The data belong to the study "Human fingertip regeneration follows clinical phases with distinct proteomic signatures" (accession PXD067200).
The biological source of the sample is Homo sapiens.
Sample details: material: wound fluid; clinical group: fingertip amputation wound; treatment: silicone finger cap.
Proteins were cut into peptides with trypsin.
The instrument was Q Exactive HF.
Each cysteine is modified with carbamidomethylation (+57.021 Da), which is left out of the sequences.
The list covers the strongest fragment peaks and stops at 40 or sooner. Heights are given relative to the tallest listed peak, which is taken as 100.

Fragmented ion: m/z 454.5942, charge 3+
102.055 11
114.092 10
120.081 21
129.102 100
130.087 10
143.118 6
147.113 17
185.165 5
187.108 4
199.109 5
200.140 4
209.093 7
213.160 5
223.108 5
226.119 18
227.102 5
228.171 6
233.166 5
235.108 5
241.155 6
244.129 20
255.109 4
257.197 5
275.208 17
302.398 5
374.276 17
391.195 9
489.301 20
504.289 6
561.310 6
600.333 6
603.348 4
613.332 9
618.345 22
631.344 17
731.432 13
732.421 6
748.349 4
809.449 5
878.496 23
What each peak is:
mz,ion
147.11,y1 +K
275.21,y2 +K
374.28,y3 +V
489.30,y4 +D
618.35,y5 +E
731.43,y6 +L
878.50,y7 +F
561.31,y9(2+) +DK
241.16,b2 +(fo)-LV
631.34,b5 +DKF
129.10,y1-H2O
130.09,y1-NH3
257.20,y2-H2O
600.33,y5-H2O
613.33,b5-H2O
114.09,a1
213.16,a2
603.35,a5
228.17,internal VK
244.13,internal DK
391.20,internal DKF
102.06,E immonium
120.08,F immonium
Proposed peptide: (fo)-LVDKFLEDVKK
Confidence in the match: highly likely
Close rivals: none
Modified residues: formylation on the N-terminus | Elemental formula: C63H104N14O19 | Bonds covered: 8 of 10 | Protein match: Alpha-1-antitrypsin (SERPINA1, P01009) | Location: 150-160 | Organism: Homo sapiens